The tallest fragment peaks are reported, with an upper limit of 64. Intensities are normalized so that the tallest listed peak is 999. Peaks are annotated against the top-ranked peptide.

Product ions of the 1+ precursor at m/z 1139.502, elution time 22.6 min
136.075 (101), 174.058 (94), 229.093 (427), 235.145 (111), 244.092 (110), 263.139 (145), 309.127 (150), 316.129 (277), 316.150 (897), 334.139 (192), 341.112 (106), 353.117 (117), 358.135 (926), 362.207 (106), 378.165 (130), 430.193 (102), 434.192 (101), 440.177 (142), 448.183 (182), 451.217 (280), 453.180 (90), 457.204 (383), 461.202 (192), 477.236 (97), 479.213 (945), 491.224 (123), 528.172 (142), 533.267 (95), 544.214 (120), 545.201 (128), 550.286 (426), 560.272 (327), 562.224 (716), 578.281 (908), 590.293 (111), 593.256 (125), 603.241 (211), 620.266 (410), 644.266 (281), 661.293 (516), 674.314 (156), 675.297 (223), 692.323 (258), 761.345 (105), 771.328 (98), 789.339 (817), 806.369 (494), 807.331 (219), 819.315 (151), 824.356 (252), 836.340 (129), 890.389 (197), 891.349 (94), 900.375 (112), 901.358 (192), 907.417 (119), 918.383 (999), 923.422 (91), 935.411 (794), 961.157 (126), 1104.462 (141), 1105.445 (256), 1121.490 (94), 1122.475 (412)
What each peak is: 918.383 [b(8)-NH3+], 479.213 [b(4)+], 358.135 [NNE internal], 578.281 [b(5)+], 316.150 [b(3)+], 789.339 [b(7)-NH3+], 935.411 [b(8)+], 562.224 [y(4)+], 661.293 [y(5)+], 806.369 [b(7)+], 229.093 [NN internal], 550.286 [a(5)+], 1122.475 [prec-NH3+], 457.204 [VNNE internal], 560.272 [b(5)-H2O+], 644.266 [y(5)-NH3+], 451.217 [a(4)+], 316.129 [y(2)-H2O+], 692.323 [b(6)+], 824.356 [y(6)+], 675.297 [b(6)-NH3+], 807.331 [y(6)-NH3+], 334.139 [y(2)+], 461.202 [b(4)-H2O+], 448.183 [y(3)+], 674.314 [b(6)-H2O+], 263.139 [VY internal], 378.165 [DVY internal], 545.201 [y(4)-NH3+], 491.224 [YVNN internal], 544.214 [y(4)-H2O+], 907.417 [a(8)+], 235.145 [VY-CO internal], 244.092 [NE internal], 362.207 [VYV internal], 136.075 [imm(Y)], 477.236 [DVYV internal], 1121.490 [prec-H2O+], 923.422 [y(7)+]
What it could be:
* TDVYVNNEW - very high, 99%
Modifications: none
Formula: C51H70N12O18
Theoretical neutral mass: 1138.4931 Da
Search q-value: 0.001
Order not fixed by the main ion series: T1-D2

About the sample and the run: The sample was sourced from Homo sapiens. Experimental condition: strain: A375; material: melanoma cells; genotype: wild type; extract: MHC class I immunopeptides (mild acid elution); method: Orbitrap Astral, data dependent acquisition. The peptides were not produced by a protease digestion step. Acquired with HCD fragmentation.